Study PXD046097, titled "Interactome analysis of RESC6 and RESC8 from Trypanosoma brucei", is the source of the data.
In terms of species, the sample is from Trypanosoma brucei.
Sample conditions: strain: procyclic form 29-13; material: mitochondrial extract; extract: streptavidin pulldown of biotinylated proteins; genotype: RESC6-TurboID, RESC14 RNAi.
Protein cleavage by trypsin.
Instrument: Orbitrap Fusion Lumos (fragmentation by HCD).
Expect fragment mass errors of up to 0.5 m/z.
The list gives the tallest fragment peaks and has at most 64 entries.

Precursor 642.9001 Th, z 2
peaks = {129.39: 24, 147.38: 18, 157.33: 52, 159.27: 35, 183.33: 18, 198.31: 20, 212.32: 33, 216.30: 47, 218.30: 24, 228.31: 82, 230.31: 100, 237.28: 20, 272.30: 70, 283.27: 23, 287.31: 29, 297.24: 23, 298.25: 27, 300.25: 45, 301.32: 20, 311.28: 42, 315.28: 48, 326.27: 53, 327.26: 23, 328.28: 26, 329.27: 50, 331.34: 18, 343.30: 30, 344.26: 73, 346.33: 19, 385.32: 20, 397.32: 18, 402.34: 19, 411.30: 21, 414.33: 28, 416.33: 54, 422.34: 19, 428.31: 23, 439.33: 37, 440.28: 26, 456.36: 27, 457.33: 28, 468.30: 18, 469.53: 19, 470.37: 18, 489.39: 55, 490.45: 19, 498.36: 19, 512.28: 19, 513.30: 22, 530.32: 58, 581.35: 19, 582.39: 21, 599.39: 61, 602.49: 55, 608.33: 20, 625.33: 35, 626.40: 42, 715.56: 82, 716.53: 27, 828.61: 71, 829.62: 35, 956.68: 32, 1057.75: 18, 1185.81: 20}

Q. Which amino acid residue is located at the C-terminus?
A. K (lysine).

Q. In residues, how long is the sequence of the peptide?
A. Number of residues: 13.

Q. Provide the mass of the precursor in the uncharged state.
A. From (m/z − 1.00728) × 2 we get 1283.786 Da.

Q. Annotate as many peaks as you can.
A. {"y2": 218.30, "b3": 228.31, "b4-18": 311.28, "b4": 329.27, "y3": 331.34, "y4-17": 385.32, "y4": 402.34, "b5-18": 439.33, "b5": 457.33, "y5": 489.39, "y5 isotope": 490.45, "y6": 602.49, "y7": 715.56, "y7 isotope": 716.53, "y8": 828.61, "y8 isotope": 829.62, "y9": 956.68, "y10": 1057.75, "y12": 1185.81}

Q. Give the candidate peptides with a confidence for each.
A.
1. VGATQLLISALAK, probability 99%

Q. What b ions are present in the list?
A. b3, b4 and b5.

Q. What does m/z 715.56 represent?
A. Peak at m/z 715.56, assigned y7: the last 7 residues (LISALAK), charge 1+.